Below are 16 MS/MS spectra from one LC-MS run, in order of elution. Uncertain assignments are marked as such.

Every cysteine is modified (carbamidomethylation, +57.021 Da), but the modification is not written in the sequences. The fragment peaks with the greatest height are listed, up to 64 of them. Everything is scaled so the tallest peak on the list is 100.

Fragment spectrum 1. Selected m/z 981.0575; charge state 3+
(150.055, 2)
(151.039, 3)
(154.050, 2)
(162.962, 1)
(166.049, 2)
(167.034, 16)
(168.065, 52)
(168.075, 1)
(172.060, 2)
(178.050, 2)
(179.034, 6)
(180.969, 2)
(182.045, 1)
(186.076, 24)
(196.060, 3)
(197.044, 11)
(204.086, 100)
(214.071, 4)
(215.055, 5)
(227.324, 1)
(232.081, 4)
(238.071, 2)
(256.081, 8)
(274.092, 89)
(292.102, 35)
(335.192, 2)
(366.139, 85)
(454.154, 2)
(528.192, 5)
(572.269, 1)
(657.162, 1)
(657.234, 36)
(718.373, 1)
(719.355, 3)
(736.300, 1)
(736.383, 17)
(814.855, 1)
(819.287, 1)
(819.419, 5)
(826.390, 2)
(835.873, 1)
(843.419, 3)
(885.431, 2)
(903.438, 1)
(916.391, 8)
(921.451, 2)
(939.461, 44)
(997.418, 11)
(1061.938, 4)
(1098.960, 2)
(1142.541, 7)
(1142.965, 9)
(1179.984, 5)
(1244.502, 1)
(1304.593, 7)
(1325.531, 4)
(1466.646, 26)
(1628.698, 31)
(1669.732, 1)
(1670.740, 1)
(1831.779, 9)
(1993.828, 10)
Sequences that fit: not identified

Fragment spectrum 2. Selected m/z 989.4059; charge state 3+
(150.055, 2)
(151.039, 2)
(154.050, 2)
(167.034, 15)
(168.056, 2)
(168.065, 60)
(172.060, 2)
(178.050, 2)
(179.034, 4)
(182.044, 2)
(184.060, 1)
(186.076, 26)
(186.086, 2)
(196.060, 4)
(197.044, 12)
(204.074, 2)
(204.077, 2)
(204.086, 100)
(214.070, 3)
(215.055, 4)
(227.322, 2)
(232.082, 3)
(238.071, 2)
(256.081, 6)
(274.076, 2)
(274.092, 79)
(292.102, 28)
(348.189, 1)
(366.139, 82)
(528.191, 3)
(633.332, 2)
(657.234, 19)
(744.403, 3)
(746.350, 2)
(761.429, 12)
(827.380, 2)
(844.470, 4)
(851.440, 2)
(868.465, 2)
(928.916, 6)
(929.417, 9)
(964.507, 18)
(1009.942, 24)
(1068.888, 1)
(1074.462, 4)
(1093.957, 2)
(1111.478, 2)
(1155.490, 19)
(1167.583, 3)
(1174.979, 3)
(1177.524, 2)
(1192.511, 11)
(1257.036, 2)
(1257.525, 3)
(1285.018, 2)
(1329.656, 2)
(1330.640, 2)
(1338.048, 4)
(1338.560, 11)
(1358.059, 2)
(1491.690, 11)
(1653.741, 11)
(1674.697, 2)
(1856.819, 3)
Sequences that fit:
* LSFPSTAN[Glycan:HexNAc3Hex5NeuAc2]K	fairly confident
Mass error: +0.1 ppm
Stretches of unproven order: S2-F3, P4-T6, A7-K9
Assignments: 168.065 oxonium HexNAc-2H2O, 186.076 oxonium HexNAc-H2O, 186.086 int. AN, 204.086 oxonium HexNAc, 274.092 oxonium NeuAc-H2O, 292.102 oxonium NeuAc, 348.189 b(3), 366.139 oxonium HexHexNAc, 528.191 oxonium Hex2HexNAc, 633.332 b(6), 657.234 oxonium HexHexNAcNeuAc, 851.440 y(8), 928.916 Y5^2, 929.417 Y5^2 13C, 964.507 Y0, 1167.583 Y1, 1856.819 Y5

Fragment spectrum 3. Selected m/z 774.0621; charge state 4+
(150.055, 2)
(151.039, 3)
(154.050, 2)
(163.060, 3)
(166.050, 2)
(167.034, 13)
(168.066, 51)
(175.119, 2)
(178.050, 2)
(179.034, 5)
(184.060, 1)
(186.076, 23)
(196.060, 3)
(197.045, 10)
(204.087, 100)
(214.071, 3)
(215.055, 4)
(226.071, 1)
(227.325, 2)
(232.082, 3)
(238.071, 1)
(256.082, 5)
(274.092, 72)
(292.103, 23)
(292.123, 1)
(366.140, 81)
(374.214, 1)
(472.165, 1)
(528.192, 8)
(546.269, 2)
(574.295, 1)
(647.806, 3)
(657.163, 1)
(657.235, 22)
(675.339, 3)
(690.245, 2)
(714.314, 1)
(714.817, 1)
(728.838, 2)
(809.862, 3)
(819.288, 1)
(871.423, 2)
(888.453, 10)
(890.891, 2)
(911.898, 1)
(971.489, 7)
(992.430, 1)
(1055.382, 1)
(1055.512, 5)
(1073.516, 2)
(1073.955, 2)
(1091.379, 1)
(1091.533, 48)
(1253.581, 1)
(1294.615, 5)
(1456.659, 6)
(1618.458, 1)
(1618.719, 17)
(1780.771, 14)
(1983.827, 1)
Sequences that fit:
* N[Glycan:HexNAc4Hex5NeuAc2]VTAEQAR	fairly confident
Mass error: +0.2 ppm
Stretches of unproven order: N1-V2, A4-E5, Q6-A7
Assignments: 168.066 oxonium HexNAc-2H2O, 175.119 y(1), 186.076 oxonium HexNAc-H2O, 204.087 oxonium HexNAc, 274.092 oxonium NeuAc-H2O, 292.103 oxonium NeuAc, 366.140 oxonium HexHexNAc, 374.214 y(3), 528.192 oxonium Hex2HexNAc, 546.269 Y1^2, 574.295 y(5), 647.806 Y2^2, 657.235 oxonium HexHexNAcNeuAc, 675.339 y(6), 728.838 Y3^2, 809.862 Y4^2, 888.453 Y0, 890.891 Y5^2, 1091.533 Y1, 1294.615 Y2, 1456.659 Y3, 1618.719 Y4, 1780.771 Y5

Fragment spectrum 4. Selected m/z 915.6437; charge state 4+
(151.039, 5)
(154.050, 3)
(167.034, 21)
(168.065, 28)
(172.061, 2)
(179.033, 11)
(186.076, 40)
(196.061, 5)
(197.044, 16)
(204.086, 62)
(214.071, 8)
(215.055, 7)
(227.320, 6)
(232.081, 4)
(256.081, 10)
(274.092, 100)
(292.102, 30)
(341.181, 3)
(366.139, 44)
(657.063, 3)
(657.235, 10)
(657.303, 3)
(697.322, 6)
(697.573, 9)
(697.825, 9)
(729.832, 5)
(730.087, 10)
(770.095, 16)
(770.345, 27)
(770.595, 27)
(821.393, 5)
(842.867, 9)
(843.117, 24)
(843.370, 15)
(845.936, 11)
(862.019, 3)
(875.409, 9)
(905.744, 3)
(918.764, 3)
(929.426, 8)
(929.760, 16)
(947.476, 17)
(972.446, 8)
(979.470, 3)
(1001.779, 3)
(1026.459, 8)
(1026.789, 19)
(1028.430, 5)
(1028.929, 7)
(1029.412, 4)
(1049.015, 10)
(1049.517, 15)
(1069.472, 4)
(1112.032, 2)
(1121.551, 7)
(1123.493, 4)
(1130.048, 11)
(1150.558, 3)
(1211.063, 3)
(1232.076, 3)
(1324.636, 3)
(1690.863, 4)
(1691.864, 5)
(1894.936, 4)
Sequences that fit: no reliable match

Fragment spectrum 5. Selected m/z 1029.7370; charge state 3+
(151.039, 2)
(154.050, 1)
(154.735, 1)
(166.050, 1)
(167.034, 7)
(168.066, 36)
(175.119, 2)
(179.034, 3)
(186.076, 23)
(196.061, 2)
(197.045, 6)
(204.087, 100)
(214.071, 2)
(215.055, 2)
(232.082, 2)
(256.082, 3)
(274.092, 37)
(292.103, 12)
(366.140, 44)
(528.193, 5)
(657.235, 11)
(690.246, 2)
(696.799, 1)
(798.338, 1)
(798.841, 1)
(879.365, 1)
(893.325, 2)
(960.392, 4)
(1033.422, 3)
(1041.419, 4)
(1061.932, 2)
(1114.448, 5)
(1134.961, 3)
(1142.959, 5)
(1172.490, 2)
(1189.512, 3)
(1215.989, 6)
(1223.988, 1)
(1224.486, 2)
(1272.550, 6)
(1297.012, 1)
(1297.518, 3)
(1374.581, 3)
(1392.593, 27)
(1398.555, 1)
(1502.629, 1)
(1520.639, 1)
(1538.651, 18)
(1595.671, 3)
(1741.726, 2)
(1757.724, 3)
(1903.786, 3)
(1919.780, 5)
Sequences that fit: no peptide assigned

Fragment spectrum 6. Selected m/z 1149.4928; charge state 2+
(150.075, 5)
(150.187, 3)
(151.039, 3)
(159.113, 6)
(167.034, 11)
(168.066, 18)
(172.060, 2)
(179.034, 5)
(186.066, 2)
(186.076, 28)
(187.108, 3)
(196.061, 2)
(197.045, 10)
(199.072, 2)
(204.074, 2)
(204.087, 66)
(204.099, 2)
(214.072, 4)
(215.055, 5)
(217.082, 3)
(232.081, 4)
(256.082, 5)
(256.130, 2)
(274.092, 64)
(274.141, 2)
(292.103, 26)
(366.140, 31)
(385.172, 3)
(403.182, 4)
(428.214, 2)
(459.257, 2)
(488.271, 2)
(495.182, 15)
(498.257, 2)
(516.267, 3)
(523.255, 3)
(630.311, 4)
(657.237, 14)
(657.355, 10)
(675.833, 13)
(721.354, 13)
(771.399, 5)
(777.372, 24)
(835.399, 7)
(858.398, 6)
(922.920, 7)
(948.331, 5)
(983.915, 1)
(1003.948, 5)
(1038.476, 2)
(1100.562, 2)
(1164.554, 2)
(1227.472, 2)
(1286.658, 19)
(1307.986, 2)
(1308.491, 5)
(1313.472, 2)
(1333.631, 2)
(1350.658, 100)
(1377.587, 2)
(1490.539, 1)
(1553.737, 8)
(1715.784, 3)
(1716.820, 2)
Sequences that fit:
* SVSEINPTTQM[Oxidation]K with O-linked sugar of composition HexNAc1Hex1NeuAc2 (+947.323 Da); the site is not settled	fairly confident
Assignments: 159.113 a(2), 168.066 oxonium HexNAc-2H2O, 186.076 oxonium HexNAc-H2O, 187.108 b(2), 199.072 int. SE-H2O, 204.087 oxonium HexNAc, 217.082 int. SE, 256.130 b(3)-H2O, 274.092 oxonium NeuAc-H2O, 274.141 b(3), 292.103 oxonium NeuAc, 366.140 oxonium HexHexNAc, 385.172 b(4)-H2O, 403.182 b(4), 428.214 int. PTTQ, 459.257 y(4)-CH4SO, 488.271 a(5), 498.257 b(5)-H2O, 516.267 b(5), 523.255 y(4), 630.311 b(6), 657.237 oxonium HexHexNAcNeuAc, 657.355 y(6)-CH4SO, 675.833 Y0^2, 721.354 y(6), 771.399 y(7)-CH4SO, 777.372 Y1^2, 835.399 y(7), 1100.562 y(10)-CH4SO, 1164.554 y(10), 1350.658 Y0, 1553.737 Y1

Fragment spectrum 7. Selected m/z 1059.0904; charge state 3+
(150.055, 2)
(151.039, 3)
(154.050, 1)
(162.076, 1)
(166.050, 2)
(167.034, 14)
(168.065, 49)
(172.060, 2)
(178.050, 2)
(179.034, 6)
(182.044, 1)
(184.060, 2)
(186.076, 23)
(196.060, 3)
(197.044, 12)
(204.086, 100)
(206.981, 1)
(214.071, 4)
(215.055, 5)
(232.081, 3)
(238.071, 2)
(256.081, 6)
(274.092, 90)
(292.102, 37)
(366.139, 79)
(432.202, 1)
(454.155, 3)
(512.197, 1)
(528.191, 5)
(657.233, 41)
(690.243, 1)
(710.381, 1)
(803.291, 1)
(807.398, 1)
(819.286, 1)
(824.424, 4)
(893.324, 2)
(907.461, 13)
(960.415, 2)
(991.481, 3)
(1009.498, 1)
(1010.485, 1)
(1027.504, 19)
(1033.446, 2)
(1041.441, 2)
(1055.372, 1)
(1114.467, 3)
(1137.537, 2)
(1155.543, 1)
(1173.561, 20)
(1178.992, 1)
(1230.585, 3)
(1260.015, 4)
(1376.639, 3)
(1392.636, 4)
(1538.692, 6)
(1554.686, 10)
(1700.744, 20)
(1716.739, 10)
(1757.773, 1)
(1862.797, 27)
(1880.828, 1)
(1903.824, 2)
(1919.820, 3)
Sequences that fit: unidentified

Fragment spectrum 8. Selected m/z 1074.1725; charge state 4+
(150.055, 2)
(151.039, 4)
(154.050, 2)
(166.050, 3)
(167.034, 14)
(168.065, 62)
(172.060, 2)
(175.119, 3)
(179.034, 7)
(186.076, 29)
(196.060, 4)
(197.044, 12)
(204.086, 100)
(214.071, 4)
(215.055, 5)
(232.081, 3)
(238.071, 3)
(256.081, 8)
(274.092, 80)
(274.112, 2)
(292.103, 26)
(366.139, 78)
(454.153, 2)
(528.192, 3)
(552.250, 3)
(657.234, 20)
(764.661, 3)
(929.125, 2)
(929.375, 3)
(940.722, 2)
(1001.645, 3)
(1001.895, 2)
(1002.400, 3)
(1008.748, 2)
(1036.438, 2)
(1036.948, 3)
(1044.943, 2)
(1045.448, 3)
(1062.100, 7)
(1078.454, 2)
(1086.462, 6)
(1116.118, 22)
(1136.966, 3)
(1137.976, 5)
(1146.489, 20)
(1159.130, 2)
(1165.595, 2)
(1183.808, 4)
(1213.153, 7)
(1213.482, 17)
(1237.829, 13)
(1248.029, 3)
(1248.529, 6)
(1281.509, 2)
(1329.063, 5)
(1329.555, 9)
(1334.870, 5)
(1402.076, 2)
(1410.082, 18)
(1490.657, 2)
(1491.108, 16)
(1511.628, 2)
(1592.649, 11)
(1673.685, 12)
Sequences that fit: not identified

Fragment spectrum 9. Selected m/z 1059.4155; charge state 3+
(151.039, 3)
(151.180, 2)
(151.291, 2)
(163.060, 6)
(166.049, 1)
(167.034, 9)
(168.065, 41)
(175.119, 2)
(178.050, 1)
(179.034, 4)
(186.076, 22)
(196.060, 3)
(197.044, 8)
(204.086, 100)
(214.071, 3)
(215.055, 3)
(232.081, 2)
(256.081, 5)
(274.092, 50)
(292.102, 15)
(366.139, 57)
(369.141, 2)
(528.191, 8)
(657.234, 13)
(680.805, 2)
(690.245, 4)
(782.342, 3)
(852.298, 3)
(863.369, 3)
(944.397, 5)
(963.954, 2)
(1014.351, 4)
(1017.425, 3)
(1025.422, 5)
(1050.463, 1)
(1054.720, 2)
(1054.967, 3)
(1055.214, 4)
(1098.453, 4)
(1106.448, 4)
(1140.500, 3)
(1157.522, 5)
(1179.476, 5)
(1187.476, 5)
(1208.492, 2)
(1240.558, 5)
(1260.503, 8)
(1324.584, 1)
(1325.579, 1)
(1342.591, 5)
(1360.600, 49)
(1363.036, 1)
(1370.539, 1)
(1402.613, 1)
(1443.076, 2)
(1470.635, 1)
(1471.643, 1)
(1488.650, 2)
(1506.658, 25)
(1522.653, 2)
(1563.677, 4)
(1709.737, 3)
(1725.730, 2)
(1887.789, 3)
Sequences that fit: none found

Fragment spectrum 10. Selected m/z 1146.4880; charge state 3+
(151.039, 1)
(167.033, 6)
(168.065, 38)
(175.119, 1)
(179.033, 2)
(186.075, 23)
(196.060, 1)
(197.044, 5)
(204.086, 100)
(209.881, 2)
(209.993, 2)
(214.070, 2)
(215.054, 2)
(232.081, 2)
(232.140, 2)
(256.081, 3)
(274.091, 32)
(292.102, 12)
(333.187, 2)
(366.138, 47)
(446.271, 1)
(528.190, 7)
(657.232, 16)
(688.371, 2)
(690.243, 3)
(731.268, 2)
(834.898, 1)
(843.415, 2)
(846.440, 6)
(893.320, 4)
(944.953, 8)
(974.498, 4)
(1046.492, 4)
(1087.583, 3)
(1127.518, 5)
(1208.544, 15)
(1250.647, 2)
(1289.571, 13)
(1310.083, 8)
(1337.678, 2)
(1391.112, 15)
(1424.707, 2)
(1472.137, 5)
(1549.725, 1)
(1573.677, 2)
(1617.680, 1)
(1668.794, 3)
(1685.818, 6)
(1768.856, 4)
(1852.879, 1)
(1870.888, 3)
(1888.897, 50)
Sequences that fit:
* FN[Glycan:HexNAc4Hex4NeuAc1]SSYLQGTNQITGR	fairly confident
Mass error: +0.3 ppm
Stretches of unproven order: F1-N2, G8-T9, N10-Q11
Assignments: 168.065 oxonium HexNAc-2H2O, 175.119 y(1), 186.075 oxonium HexNAc-H2O, 204.086 oxonium HexNAc, 232.140 y(2), 274.091 oxonium NeuAc-H2O, 292.102 oxonium NeuAc, 333.187 y(3), 366.138 oxonium HexHexNAc, 446.271 y(4), 528.190 oxonium Hex2HexNAc, 657.232 oxonium HexHexNAcNeuAc, 688.371 y(6), 843.415 Y0^2, 846.440 y(8), 944.953 Y1^2, 974.498 y(9), 1046.492 Y2^2, 1087.583 y(10), 1127.518 Y3^2, 1208.544 Y4^2, 1250.647 y(11), 1289.571 Y5^2, 1337.678 y(12), 1424.707 y(13), 1685.818 Y0, 1888.897 Y1

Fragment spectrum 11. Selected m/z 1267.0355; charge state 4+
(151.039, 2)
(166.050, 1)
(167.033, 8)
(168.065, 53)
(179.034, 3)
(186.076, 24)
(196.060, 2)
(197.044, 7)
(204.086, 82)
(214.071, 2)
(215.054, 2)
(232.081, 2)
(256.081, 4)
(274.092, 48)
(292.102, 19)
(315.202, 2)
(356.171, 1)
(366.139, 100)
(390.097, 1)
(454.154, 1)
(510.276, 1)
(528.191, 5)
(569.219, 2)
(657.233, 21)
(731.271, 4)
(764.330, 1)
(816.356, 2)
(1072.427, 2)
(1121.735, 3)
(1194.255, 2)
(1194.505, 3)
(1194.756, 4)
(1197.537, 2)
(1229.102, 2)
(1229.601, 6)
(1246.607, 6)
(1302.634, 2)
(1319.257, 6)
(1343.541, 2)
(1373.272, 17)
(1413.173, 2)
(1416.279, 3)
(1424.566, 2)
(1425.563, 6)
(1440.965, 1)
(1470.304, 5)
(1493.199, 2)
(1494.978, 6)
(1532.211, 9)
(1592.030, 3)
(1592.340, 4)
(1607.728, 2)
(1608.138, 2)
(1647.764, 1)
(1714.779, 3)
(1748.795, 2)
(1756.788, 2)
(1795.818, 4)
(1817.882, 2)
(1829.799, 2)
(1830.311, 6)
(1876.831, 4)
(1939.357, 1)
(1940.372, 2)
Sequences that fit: unknown

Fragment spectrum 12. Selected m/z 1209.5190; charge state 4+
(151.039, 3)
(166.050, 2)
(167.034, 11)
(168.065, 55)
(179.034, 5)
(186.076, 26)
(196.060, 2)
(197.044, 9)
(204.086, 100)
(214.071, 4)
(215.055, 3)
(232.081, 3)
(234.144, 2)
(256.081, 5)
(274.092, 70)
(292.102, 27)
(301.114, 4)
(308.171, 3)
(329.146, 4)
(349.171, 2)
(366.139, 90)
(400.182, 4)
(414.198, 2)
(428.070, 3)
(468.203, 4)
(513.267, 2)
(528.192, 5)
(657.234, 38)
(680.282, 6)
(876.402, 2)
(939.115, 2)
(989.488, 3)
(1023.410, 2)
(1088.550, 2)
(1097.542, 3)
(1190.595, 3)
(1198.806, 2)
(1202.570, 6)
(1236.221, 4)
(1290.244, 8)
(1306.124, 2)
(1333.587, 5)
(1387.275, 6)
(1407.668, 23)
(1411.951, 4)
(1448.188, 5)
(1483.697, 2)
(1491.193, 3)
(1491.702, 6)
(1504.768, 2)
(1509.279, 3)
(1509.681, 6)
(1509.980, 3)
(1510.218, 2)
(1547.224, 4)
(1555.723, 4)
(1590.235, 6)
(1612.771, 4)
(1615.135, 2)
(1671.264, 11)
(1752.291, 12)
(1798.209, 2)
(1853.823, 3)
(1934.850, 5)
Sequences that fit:
* LGHCPDPVLVNGEFSSSGPVNVSDK plus an N-glycan near 2223 Da; its composition is open, taking the precursor as the M+1 isotope peak	fairly confident
Assignments: 168.065 oxonium HexNAc-2H2O, 186.076 oxonium HexNAc-H2O, 204.086 oxonium HexNAc, 301.114 int. NGE, 308.171 b(3), 329.146 int. SSGP, 349.171 y(3), 366.139 oxonium HexHexNAc, 400.182 int. VNGE, 468.203 b(4), 528.192 oxonium Hex2HexNAc, 680.282 b(6), 876.402 b(8), 989.488 b(9), 1088.550 b(10), 1306.124 Y0^2, 1407.668 Y1^2, 1590.235 Y3^2, 1671.264 Y4^2, 1752.291 Y5^2

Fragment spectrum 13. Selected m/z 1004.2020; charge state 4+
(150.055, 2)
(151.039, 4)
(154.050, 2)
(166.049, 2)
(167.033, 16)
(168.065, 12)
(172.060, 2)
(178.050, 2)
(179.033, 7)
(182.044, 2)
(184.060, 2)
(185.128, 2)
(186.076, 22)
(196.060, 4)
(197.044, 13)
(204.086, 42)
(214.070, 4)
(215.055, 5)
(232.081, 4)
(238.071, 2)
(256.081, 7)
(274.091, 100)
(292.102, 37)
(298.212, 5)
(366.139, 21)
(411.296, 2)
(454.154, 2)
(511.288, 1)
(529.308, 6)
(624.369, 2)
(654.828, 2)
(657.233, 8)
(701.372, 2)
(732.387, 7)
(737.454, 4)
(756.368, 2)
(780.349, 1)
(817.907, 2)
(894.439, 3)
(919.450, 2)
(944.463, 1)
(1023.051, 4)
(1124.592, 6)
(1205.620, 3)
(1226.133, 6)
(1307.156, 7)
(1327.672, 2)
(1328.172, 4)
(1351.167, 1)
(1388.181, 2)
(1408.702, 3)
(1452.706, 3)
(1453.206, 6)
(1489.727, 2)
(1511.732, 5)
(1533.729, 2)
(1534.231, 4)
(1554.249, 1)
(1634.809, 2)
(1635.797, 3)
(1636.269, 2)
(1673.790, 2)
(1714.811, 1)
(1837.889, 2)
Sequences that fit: no reliable match

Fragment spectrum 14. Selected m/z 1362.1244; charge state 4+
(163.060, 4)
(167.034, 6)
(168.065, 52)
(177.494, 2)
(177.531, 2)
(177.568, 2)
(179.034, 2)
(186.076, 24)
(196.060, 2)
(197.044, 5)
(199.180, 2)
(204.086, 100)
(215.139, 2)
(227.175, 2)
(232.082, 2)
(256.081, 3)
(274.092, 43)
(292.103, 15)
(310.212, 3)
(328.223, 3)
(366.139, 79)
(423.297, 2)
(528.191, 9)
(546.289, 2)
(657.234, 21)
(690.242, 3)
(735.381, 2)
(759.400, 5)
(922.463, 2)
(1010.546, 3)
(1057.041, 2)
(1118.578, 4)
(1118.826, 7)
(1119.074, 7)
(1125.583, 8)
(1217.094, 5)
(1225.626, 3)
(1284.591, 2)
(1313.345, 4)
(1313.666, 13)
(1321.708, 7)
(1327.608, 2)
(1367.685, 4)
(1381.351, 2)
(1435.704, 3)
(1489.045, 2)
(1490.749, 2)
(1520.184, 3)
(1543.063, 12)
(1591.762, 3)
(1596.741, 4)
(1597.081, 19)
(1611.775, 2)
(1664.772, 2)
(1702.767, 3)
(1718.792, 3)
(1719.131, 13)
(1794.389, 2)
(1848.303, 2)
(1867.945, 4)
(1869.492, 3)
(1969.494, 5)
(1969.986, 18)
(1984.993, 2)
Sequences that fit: unidentified

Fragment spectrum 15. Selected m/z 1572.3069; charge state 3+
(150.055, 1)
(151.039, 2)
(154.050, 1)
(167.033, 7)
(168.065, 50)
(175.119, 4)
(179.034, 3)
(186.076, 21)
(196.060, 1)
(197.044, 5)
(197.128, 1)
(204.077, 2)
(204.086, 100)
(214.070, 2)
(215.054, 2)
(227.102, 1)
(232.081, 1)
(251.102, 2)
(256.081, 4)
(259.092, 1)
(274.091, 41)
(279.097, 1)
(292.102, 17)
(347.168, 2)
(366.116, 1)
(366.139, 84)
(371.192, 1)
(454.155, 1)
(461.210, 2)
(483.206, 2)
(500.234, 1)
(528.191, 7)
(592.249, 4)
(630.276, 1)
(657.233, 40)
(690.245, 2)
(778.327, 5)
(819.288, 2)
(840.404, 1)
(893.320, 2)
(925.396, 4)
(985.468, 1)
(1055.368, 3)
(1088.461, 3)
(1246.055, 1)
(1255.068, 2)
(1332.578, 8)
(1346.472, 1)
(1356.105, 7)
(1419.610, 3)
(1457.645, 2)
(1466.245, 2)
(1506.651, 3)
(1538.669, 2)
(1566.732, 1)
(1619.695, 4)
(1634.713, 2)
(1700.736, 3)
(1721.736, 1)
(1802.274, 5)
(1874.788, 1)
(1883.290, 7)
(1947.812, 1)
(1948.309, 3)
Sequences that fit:
* QLEEFLN[Glycan:HexNAc4Hex5NeuAc2]QSSPFYFWMNGDR with an M+2 precursor	fairly confident
Stretches of unproven order: Q1-E3, F5-N7, P11-F12, G18-D19
Assignments: 168.065 oxonium HexNAc-2H2O, 175.119 y(1), 186.076 oxonium HexNAc-H2O, 204.086 oxonium HexNAc, 259.092 int. EE, 274.091 oxonium NeuAc-H2O, 292.102 oxonium NeuAc, 347.168 y(3), 366.139 oxonium HexHexNAc, 371.192 b(3), 461.210 y(4), 483.206 b(4)-NH3, 500.234 b(4), 528.191 oxonium Hex2HexNAc, 592.249 y(5), 630.276 b(5)-NH3, 657.233 oxonium HexHexNAcNeuAc, 778.327 y(6), 925.396 y(7), 985.468 b(8)-NH3, 1088.461 y(8), 1332.578 y(10), 1356.105 Y1^2, 1419.610 y(11), 1457.645 Y2^2, 1506.651 y(12), 1538.669 Y3^2, 1619.695 Y4^2, 1634.713 y(13), 1700.736 Y5^2

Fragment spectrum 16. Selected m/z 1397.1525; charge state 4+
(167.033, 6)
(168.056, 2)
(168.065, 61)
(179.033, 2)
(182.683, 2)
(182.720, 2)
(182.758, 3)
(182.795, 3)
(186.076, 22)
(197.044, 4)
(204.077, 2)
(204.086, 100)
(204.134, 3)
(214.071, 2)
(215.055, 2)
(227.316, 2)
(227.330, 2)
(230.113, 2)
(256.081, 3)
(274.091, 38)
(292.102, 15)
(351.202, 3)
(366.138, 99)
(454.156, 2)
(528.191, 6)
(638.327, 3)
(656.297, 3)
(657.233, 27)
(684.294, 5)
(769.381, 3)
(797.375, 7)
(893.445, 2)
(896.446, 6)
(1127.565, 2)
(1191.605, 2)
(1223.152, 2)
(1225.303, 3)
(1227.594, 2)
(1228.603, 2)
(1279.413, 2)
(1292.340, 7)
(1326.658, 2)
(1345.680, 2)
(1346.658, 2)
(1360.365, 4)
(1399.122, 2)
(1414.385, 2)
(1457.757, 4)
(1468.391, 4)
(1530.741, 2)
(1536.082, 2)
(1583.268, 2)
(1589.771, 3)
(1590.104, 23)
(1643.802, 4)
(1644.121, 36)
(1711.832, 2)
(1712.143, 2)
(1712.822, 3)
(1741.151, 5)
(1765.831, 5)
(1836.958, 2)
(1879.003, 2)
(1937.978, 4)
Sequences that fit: unidentified

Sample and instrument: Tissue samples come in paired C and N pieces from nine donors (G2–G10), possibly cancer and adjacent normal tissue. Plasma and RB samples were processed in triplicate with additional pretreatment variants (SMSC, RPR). Sample conditions: material: plasma. enzyme=trypsin. Precursors were fragmented using HCD.